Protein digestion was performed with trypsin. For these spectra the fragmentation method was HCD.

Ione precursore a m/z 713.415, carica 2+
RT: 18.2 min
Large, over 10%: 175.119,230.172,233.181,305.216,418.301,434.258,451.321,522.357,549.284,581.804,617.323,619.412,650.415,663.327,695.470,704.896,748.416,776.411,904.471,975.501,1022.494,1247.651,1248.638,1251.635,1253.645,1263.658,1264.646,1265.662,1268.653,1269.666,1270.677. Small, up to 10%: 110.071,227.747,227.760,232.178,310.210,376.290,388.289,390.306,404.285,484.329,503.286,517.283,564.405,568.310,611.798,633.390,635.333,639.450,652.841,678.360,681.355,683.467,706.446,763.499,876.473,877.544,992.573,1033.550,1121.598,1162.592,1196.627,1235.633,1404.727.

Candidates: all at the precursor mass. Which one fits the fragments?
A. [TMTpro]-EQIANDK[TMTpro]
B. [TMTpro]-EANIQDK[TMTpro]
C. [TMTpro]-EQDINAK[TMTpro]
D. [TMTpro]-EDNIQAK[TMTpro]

Candidate D. The b and y ions that match come to 4 for A, 4 for B, 6 for C and 12 for D.

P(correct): 0.99
Fragment assignments: 451.321: y1+ | 522.357: y2+ | 650.415: y3+ | 763.499: y4+ | 877.544: y5+ | 992.573: y6+ | 434.258: b1+ | 549.284: b2+ | 663.327: b3+ | 776.411: b4+ | 904.471: b5+ | 975.501: b6+ | 633.390: y3-NH3+ | 635.333: a3+ | 748.416: a4+ | 876.473: a5+ | 704.896: p-NH3++ | 305.216: tag ion